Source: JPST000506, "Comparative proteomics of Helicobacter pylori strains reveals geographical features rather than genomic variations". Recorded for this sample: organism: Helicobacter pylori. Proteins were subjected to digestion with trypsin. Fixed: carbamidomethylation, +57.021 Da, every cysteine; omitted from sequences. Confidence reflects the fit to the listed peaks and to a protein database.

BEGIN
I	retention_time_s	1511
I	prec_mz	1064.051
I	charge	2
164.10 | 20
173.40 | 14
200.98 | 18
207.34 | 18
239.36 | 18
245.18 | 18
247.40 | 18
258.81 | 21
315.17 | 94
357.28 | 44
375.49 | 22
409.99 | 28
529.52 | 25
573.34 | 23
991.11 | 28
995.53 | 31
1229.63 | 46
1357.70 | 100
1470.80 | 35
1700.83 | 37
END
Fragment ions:
573.34	y5
995.53	y8
1229.63	y10
1357.70	y11
1470.80	y12
315.17	b3
Top hit: NSLLDNIQAYFFQAQNIK - probable, 90%
Mods: none
Elemental formula: C97H147N25O29
Cleavages seen: 6 of 17
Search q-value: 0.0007
Precursor neutral mass: 2126.087 Da